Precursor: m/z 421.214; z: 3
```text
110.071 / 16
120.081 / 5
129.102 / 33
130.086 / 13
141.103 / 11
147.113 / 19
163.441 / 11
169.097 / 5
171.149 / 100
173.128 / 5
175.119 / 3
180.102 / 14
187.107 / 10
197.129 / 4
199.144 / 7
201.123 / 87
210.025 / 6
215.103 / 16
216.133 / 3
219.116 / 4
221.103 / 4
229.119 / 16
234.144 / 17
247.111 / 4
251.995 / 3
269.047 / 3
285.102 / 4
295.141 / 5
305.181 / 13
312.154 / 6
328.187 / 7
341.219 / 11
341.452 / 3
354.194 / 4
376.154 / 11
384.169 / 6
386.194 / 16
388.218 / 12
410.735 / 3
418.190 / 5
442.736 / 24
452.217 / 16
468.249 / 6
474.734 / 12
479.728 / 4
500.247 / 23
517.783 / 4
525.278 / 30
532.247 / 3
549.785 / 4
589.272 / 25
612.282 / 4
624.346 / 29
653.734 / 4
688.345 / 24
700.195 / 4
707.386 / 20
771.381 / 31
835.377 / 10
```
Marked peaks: 147.11 y1 +K, 234.14 y2 +S, 305.18 y3 +A, 452.22 y4 +M(+15.99), 589.27 y5 +H, 295.14 y5 2+, 688.35 y6 +V, 835.38 y7 +M(+15.99), 418.19 y7 2+, 474.73 y8 2+ +L, 532.25 y9 2+ +D, 199.14 b2 +VV, 129.10 y1-H2O, 130.09 y1-NH3, 216.13 y2-H2O, 388.22 y4-CH4SO, 525.28 y5-CH4SO, 624.35 y6-CH4SO, 771.38 y7-CH4SO, 386.19 y7-CH4SO 2+, 442.74 y8-CH4SO 2+, 500.25 y9-CH4SO 2+, 171.15 a2, 328.19 int VDL, 376.15 int DLM(+15.99), 384.17 int M(+15.99)VH, 110.07 H immonium
Best candidate: VVDLM(+15.99)VHM(+15.99)ASK - 99%
Modifications: oxidation on M5 and oxidation on M8; Explained intensity: 64%; Cleavages seen: 9 of 10; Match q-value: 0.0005; Measured neutral mass: 1260.620 Da; Order not fixed by the main ion series: none

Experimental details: The sample is from Sus scrofa domesticus. The sample: strain: primary endometrial cells; material: extracellular vesicles from cell culture medium; medium: DMEM without fetal bovine serum. Proteolytic enzyme: trypsin. Data were collected on Q Exactive.